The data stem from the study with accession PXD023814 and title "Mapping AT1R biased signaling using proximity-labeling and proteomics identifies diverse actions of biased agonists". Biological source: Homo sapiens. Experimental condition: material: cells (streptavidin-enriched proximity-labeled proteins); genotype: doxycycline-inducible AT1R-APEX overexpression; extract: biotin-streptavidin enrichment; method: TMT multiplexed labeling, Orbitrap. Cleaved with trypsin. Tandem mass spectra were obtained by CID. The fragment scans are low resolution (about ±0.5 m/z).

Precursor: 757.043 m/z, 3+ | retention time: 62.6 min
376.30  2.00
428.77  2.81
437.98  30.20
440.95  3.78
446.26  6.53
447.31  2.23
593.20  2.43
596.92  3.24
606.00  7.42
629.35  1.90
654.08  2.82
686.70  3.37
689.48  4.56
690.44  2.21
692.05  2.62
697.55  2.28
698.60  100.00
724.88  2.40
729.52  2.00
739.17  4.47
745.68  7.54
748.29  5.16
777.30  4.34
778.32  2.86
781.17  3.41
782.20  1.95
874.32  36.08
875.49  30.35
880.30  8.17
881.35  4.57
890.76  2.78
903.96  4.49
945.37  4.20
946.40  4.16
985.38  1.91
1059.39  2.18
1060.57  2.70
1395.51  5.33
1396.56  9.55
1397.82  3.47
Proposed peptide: (tmt)-SMFDAVDQSNAPPSFGTLR
How sure: 90%
Competing matches: nothing close
Elemental formula: C96[13C]4H154N25[15N]O32S | Matched intensity: 63% | Bonds covered: 8 of 18 | Protein's organism: Homo sapiens | Precursor neutral mass: 2268.107 Da | Order not fixed by the main ion series: S1-A5, D7-S9, P13-S14, G16-R19
Fragment ions:
  698.60 b11(2+)
  874.32 y8
  437.98 y8(2+)
  880.30 b6
  446.26 y4
  1395.51 b11
  881.35 b6 isotope
  777.30 y7
  945.37 y9
  781.17 b5
  593.20 y5
  447.31 y4 isotope
  1059.39 y10
  782.20 b5 isotope